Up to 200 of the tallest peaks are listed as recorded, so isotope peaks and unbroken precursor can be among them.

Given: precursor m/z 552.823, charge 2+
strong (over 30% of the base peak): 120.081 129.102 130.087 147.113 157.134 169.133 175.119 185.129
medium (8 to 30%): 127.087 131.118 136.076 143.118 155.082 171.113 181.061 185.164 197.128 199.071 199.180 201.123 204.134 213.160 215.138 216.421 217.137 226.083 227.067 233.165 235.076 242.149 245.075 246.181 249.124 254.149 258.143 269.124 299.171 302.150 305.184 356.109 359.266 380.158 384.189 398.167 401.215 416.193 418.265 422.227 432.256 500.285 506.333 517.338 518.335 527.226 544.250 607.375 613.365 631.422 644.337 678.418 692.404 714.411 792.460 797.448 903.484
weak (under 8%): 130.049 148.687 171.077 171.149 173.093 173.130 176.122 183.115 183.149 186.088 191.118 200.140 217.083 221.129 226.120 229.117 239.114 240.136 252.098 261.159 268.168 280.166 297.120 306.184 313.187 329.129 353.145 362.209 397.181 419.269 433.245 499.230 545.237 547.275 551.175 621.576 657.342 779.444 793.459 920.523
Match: ALQNATFIVK
P(correct): 99%
Modifications: none; Elemental formula: C51H85N13O14; Monoisotopic mass: 1103.6339 Da; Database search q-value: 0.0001; From protein: DNA topoisomerase 1 (topA, B4EW25); Position in protein: 260-269
Fragment matches: y1 (147.113); y2 (246.181); y3 (359.266); y4 (506.333); y5 (607.375); y6 (678.418); y7 (792.460); y8 (920.523); b2 (185.129); b3 (313.187); y1-H2O (129.102); y1-NH3 (130.087); y8-NH3 (903.484); a2 (157.134); int. TFI (362.209); int. ATFI (433.245); imm. F (120.081); y7 isotope (793.459)

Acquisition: The study covers Candida albicans and Proteus mirabilis HI4320. Sample conditions: strain: HI4320; medium: KBM cell culture medium; treatment: none (unconditioned medium); time: 5 h. Proteins were proteolysed with trypsin. Measured on Q Exactive HF.